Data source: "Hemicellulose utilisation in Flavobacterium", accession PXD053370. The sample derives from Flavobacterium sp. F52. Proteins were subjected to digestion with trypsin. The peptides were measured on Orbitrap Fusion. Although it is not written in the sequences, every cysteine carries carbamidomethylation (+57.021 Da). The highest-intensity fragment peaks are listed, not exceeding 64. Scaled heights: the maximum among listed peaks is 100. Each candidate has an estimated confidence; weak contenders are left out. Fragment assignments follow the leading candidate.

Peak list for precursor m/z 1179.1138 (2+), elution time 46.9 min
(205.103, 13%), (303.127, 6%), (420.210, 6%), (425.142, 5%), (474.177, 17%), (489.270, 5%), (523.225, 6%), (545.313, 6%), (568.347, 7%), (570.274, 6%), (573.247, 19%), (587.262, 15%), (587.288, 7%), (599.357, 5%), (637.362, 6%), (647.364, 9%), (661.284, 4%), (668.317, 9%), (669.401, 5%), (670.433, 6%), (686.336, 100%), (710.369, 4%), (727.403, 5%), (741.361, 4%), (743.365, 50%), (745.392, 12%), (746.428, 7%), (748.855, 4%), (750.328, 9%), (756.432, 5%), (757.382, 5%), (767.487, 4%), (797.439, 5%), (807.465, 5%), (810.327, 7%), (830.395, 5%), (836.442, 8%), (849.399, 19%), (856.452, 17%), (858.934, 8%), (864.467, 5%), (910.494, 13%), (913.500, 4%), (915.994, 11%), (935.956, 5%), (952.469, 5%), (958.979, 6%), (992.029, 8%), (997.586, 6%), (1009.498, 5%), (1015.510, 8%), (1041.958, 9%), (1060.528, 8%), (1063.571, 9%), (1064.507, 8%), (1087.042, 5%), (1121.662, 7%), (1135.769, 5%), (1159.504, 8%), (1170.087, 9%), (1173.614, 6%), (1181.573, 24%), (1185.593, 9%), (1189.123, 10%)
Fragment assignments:
686.336	b6+
743.365	y6+
849.399	b7+
474.177	b4+
856.452	y7+
587.262	b5+
1170.087	prec-H2O++
668.317	b6-H2O+
1185.593	y10+
836.442	y14++
Peptide: NTEELVYPLLSEIIPDLDQR, highly likely
Molecular formula: C105H169N25O36 | Precursor error: -1.3 ppm | Share of listed intensity explained: 40% | Cleavages seen: 7 of 19